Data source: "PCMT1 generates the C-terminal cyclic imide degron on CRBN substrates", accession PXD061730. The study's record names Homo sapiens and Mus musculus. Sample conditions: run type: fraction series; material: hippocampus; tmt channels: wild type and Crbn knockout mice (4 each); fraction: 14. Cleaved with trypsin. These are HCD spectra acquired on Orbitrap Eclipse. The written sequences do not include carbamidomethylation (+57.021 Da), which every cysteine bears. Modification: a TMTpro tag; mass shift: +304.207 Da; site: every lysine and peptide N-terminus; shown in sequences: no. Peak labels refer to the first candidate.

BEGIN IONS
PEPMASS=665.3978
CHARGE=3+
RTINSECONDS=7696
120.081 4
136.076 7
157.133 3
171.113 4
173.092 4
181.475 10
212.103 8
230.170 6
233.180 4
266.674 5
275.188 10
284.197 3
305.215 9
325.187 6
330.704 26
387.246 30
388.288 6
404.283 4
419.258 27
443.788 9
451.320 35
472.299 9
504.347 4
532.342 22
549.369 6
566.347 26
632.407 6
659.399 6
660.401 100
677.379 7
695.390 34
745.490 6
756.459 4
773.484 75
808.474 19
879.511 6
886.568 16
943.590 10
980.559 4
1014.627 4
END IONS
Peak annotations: 171.113 -> int(LG) | 173.092 -> int(AT) | 284.197 -> int(LLG) | 305.215 -> cleaved tag | 419.258 -> b1+ | 451.320 -> y1+ | 504.347 -> a2+ | 532.342 -> b2+ | 566.347 -> y2+ | 632.407 -> a3+ | 659.399 -> p-H2O+++ | 660.401 -> b3+ | 677.379 -> y3-H2O+ | 695.390 -> y3+ | 745.490 -> a4+ | 756.459 -> b4-NH3+ | 773.484 -> b4+ | 808.474 -> y4+ | 879.511 -> y5+ | 886.568 -> b5+ | 943.590 -> b6+ | 980.559 -> y6+ | 1014.627 -> b7+
Leading candidate: NLQLLGATAIEDK, probability 0.99
Formula: C76[13C]14H154N18[15N]4O27
Calculated mass: 1993.1705 Da
Precursor mass error: +0.5 ppm
Explained intensity: 74%
Bond coverage: 12 of 12
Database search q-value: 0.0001